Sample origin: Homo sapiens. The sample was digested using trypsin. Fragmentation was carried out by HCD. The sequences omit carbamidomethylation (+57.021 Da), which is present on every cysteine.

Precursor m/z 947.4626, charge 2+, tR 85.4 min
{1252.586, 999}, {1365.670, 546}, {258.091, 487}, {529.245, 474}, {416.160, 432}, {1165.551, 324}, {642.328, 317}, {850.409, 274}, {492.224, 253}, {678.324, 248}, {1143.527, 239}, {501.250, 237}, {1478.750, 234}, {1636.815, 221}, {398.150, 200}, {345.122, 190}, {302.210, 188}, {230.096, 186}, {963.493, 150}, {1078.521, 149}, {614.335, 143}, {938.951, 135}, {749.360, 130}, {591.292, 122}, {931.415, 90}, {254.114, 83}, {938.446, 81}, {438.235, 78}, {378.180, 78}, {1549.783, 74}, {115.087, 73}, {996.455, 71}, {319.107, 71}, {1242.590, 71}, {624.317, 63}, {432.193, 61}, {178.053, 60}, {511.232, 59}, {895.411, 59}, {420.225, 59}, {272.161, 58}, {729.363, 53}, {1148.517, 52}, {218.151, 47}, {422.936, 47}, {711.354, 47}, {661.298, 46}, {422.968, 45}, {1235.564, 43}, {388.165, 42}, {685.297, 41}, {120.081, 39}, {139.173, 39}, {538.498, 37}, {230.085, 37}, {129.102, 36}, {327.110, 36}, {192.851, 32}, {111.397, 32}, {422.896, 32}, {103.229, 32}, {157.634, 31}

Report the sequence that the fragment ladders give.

For precursor m/z 947.4626 and charge 2+: neutral mass 1892.911 Da.

The y-ion series, read from the C-terminus, with a start of 19.018 (water plus a proton):
y2 218.151: +199.133 = possibly A + K
y3 378.180: +160.029 = C(+57.02)
y4 492.224: +114.044 = N
y5 591.292: +99.068 = V
y6 678.324: +87.032 = S
y7 749.360: +71.036 = A
y8 850.409: +101.049 = T
y9 963.493: +113.084 = L/I
y10 1078.521: +115.028 = D
y11 1165.551: +87.030 = S
y12 1252.586: +87.035 = S
y13 1365.670: +113.084 = L/I
y14 1478.750: +113.080 = L/I
y15 1549.783: +71.033 = A
y16 1636.815: +87.032 = S
MH+ minus the last y ion: 257.10 = possibly A + W, or C(+57.02) + P, or E + Q

b ladder, starting at 1.007 for a proton, read from the N-terminus:
b2 258.091: +257.084 = possibly C(+57.02) + P, or E + Q
b3 345.122: +87.031 = S
b4 416.160: +71.038 = A
b5 529.245: +113.085 = L/I
b6 642.328: +113.083 = L/I
b7 729.363: +87.035 = S
b9 931.415: +202.052 = possibly D + S

Result: (257.084 Da)SALLSSDLTASVNC(199.133 Da), incomplete where a mass is shown. Mass does not tell L from I, so L stands for either.

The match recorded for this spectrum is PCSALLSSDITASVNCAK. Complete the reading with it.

PC(cam) weighs 257.083, for the gap of 257.084.
AK weighs 199.132, for the gap of 199.133.
Its calculated mass is 1892.897 Da, and the precursor gives 1892.911.

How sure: high
Peak annotations: 129.102 is y1-H2O, 218.151 is y2, 230.096 is a2, 258.091 is b2, 272.161 is internal SAL, 319.107 is internal CSA, 327.110 is b3-H2O, 345.122 is b3, 378.180 is y3, 388.165 is a4, 398.150 is b4-H2O, 416.160 is b4, 432.193 is internal CSAL, 492.224 is y4, 501.250 is a5, 511.232 is b5-H2O, 529.245 is b5, 591.292 is y5, 614.335 is a6, 624.317 is b6-H2O, 642.328 is b6, 661.298 is y6-NH3, 678.324 is y6, 711.354 is b7-H2O, 729.363 is b7, 749.360 is y7, 850.409 is y8, 931.415 is b9, 938.446 is precursor-H2O 2+, 938.951 is precursor-NH3 2+, 963.493 is y9, 1078.521 is y10, 1148.517 is y11-NH3, 1165.551 is y11, 1235.564 is y12-NH3, 1252.586 is y12, 1365.670 is y13, 1478.750 is y14, 1549.783 is y15, 1636.815 is y16